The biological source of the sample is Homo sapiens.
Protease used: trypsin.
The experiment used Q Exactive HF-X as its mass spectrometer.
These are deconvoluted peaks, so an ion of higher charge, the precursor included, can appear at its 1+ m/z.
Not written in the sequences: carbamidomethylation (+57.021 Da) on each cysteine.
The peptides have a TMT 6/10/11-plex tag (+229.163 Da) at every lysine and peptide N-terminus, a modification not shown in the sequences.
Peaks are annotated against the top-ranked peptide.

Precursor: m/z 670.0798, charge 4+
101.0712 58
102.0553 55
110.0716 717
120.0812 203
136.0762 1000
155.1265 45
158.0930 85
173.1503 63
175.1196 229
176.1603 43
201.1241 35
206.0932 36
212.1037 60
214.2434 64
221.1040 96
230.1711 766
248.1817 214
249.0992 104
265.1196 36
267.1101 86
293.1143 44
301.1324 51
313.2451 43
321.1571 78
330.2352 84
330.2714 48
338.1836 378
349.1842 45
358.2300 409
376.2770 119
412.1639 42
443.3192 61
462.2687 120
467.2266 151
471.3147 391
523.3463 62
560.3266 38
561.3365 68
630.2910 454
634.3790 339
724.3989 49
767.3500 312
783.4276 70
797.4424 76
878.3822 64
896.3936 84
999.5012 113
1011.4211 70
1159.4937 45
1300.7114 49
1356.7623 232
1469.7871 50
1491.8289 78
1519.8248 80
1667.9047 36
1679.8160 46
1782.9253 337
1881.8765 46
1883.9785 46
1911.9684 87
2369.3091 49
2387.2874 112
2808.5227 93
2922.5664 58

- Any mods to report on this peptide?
  Nope.

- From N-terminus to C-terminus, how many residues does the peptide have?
  Length: 16 residues.

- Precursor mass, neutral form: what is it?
  The calculation (m/z − 1.00728) × 4 returns 2676.290 Da.

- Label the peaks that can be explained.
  [(175.1196, "y_1+ +R"), (338.1836, "y_2+ +Y"), (467.2266, "y_3+ +E"), (630.2910, "y_4+ +Y"), (767.3500, "y_5+ +H"), (896.3936, "y_6+ +E"), (1011.4211, "y_7+ +D"), (358.2300, "b_1+ +Q"), (471.3147, "b_2+ +I"), (634.3790, "b_3+ +Y"), (797.4424, "b_4+ +Y"), (999.5012, "b_6+ +SD"), (1356.7623, "b_7+ +K"), (1519.8248, "b_8+ +Y"), (158.0930, "y_1-NH3+"), (321.1571, "y_2-NH3+"), (878.3822, "y_6-H2O+"), (330.2352, "a_1+"), (443.3192, "a_2+"), (1491.8289, "a_8+"), (249.0992, "int. EH-H2O"), (265.1196, "int. YE-CO"), (267.1101, "int. EH"), (293.1143, "int. YE"), (301.1324, "int. HY"), (560.3266, "int. SDK"), (783.4276, "int. DKYF"), (101.0712, "immonium Q"), (102.0553, "immonium E"), (110.0716, "immonium H"), (120.0812, "immonium F"), (136.0762, "immonium Y"), (230.1711, "intact tag")]

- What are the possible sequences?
  * QIYYSDKYFDEHYEYR (0.99)

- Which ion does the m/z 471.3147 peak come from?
  You are looking at b_2+ at m/z 471.3147, which corresponds to the first 2 residues (QI), charge 1+.

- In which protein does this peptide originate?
  Cyclin-dependent kinases regulatory subunit 2 (CKS2, P33552), residues 5 to 20.

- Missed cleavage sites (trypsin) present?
  Missed cleavages: 1; C-terminal to K7.

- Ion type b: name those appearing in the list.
  b1, b2, b3, b4, b6, b7 and b8.